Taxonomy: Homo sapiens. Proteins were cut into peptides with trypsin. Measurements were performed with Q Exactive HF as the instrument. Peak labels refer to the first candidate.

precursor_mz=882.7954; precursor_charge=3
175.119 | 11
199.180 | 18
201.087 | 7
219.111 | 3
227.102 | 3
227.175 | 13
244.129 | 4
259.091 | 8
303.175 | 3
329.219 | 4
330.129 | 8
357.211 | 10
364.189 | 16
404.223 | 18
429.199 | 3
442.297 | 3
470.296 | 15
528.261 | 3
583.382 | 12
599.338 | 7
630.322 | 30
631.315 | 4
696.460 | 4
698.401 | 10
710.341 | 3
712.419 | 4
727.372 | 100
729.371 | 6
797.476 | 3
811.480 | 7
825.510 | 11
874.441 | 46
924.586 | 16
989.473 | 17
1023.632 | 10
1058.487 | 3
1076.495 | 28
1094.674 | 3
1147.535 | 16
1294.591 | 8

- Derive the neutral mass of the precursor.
  The expression (m/z − 1.00728) × 3 evaluates to 2645.364 Da.

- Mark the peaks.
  [(175.119, "y1+ +R"), (303.175, "y2+ +Q"), (404.223, "y3+ +T"), (630.322, "y5+ +PE"), (727.372, "y6+ +P"), (364.189, "y6++"), (874.441, "y7+ +F"), (989.473, "y8+ +D"), (1076.495, "y9+ +S"), (1147.535, "y10+ +A"), (1294.591, "y11+ +F"), (227.175, "b2+ +IL"), (470.296, "b5+ +SGV"), (583.382, "b6+ +I"), (696.460, "b7+ +L"), (825.510, "b8+ +E"), (924.586, "b9+ +V"), (1023.632, "b10+ +V"), (1094.674, "b11+ +A"), (710.341, "y6-NH3+"), (1058.487, "y9-H2O+"), (199.180, "a2+"), (201.087, "int(AE)"), (219.111, "int(FA)"), (227.102, "int(PE)"), (244.129, "int(SGV)"), (259.091, "int(EE)"), (330.129, "int(AEE)"), (357.211, "int(LSGV)"), (429.199, "int(VAEE)")]

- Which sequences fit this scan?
  ILSGVILEVVAEEFASDFPPETQR - secure, 99%

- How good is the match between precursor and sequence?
  Taking 882.7936 as the calculated m/z, the error equals +2.1 ppm.

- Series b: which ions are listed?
  b2, b5, b6, b7, b8, b9, b10 and b11.

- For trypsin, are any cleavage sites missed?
  Zero.

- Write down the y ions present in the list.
  y1, y2, y3, y5, y6, y7, y8, y9, y10 and y11.